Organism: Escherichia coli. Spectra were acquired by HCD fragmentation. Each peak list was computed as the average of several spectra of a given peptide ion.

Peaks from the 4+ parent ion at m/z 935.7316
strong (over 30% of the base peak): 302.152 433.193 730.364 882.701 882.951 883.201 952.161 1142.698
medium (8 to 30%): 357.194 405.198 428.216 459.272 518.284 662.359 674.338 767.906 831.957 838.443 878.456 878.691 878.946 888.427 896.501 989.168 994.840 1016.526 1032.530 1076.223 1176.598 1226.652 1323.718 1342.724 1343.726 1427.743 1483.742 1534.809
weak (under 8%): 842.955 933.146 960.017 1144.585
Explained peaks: 459.27 [y4]; 888.43 [y8]; 1016.53 [y9 +K]; 1226.65 [y11 +PI]; 1323.72 [y12 +P]; 662.36 [y12 2+]; 1534.81 [y14 +PN]; 767.91 [y14 2+]; 831.96 [y15 2+ +K]; 960.02 [y17 2+ +QK]; 933.15 [y25 3+]; 1427.74 [y26 2+ +G]; 952.16 [y26 3+]; 994.84 [y27 3+ +Q]; 1076.22 [y29 3+ +MI]; 1176.60 [y32 3+ +PGF]; 882.70 [y32 4+]; 1032.53 [b28 3+]; 1144.59 [y20-H2O 2+]; 302.15 [int PGF]; 433.19 [int PGFM]; 674.34 [int PGFMIQ]; 882.95 [y32 4+ iso1]; 883.20 [y32 4+ iso2]
Call: VIPGFMIQGGGFTEQMQQKKPNPPIKNEADNGLR
Confidence in the match: highly likely
Molecular formula: C164H263N47O49S2
Species: Escherichia coli